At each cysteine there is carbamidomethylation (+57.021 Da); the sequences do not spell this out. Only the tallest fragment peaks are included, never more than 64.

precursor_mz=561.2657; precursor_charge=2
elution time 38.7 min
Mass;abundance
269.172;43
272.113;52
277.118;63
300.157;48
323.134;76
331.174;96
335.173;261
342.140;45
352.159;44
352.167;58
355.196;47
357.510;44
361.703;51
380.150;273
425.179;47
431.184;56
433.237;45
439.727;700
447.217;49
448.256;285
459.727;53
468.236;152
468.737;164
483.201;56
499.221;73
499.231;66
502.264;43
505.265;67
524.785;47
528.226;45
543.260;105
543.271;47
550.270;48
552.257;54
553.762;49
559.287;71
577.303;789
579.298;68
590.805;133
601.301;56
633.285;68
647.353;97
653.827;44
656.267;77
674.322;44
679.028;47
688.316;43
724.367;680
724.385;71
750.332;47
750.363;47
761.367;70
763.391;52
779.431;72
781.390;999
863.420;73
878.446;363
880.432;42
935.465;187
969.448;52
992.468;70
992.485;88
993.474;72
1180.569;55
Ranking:
* EGGPGFELGMK (prob. 0.99)
PTMs: none
Elemental formula: C49H76N12O16S
Calculated monoisotopic mass: 1120.5223 Da
Precursor error: -4.9 ppm
Protein match: Crotonobetainyl-CoA reductase (NEF87_000329, A0ABY6HN94)
Residues: 228-238
Stretches of unproven order: G9-K11
Peak identities:
781.39,y7
577.30,y5
439.73,y8²⁺
724.37,y6
878.45,y8
448.26,y4
380.15,b5-H2O
335.17,y3
935.47,y9
468.74,y9²⁺ iso1
468.24,y9²⁺
992.49,y10
656.27,b7-H2O
323.13,b4-H2O
559.29,y5-H2O
277.12,internal FE
601.30,internal PGFELG
552.26,prec-H2O²⁺
459.73,y9-NH3²⁺
763.39,y7-H2O
300.16,internal ELG

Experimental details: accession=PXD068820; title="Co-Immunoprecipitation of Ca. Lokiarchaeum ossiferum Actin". Origin (species): Candidatus Lokiarchaeum ossiferum. The sample: material: formaldehyde-crosslinked cell lysate; treatment: anti-Lokiactin antibody pull-down; extract: immunoprecipitation, on-bead digest. The protein sample was treated with trypsin for digestion. MS instrument: timsTOF HT.